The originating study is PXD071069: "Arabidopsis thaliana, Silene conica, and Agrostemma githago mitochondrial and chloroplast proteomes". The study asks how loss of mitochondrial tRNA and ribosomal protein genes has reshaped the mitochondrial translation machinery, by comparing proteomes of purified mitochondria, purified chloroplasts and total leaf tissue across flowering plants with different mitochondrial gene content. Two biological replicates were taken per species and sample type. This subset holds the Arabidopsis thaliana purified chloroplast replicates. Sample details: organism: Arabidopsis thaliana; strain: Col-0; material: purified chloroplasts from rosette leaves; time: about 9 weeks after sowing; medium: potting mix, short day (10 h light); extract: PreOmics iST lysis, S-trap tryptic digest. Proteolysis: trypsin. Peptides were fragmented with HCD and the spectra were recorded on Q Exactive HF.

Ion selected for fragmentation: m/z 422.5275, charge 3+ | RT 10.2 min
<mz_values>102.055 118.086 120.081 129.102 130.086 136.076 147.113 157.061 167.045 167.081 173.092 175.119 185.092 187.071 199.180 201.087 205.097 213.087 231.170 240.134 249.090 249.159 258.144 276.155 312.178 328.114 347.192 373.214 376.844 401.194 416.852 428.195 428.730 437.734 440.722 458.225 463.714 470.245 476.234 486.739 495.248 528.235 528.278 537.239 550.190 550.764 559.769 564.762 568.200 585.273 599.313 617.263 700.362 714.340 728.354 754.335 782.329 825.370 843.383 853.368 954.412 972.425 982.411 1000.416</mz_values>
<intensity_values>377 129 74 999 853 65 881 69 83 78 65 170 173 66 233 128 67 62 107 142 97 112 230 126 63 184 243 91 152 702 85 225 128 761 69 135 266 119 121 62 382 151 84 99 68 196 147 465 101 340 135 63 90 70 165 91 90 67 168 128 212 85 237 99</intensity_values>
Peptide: M[+15.9949]EDERIEAEK [confident]
Modified residues: oxidation on M1 | Mass error: +0.1 ppm | Matched intensity: 55% | Cleavages seen: 8 of 9 | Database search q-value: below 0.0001 | Observed mass: 1264.561 Da
Matched peaks:
| m/z | ion |
|---|---|
| 129.10 | y1-18 |
| 147.11 | y1 |
| 130.09 | y1-17 |
| 437.73 | y7^2 |
| 401.19 | precursor-64^3 |
| 495.25 | y8^2 |
| 102.06 | imm E |
| 347.19 | y3 |
| 258.14 | y2-18 |
| 550.76 | y9-18^2 |
| 328.11 | b3-64 |
| 559.77 | y9^2 |
| 458.23 | y4-18 |
| 428.73 | y7-18^2 |
| 276.16 | y2 |
| 476.23 | y4 |
| 249.09 | a2 |
| 373.21 | y6^2 |
| 416.85 | precursor-17^3 |
| 528.28 | internal ERIE |
| 486.74 | y8-17^2 |
| 213.09 | b2-64 |